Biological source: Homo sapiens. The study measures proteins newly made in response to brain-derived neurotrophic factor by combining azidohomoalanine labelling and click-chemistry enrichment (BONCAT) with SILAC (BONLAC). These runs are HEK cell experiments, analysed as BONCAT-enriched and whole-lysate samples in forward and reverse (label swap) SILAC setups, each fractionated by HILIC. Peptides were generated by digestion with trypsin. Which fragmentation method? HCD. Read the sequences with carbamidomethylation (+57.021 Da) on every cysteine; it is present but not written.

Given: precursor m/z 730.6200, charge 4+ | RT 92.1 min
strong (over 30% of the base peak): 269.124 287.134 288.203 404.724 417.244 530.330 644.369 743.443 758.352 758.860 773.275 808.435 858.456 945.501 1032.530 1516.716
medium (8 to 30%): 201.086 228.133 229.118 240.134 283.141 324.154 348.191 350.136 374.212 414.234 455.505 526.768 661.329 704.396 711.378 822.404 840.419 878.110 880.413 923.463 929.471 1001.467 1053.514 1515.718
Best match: GTQLGDKLDSFIKPPECSSDVNLELR selected as M+1 (strong, 90%)
Modified residues: only the fixed ones | Calculated mass: 2917.4491 Da | Cleavages seen: 13 of 25 | Organism: Homo sapiens | Order not shown by the fragments: G1-Q3, G5-L8, D9-I12, P14-C17, L25-R26
What each peak is: int(NL) = 228.133, int(LD) = 229.118, b(3)-H2O = 269.124, b(3) = 287.134, y(2) = 288.203, int(PPE) = 324.154, int(SFI) = 348.191, int(DSF) = 350.136, int(LGDK) = 414.234, y(3) = 417.244, y(4) = 530.330, y(5) = 644.369, y(6) = 743.443, y(13)^2 = 758.352, y(13)^2+i = 758.860, y(14)^2 = 822.404, y(22)^3 = 840.419, y(7) = 858.456, y(23)^3 = 878.110, y(8) = 945.501, y(9) = 1032.530, y(18)^2 = 1053.514, y(13) = 1515.718, y(13)+i = 1516.716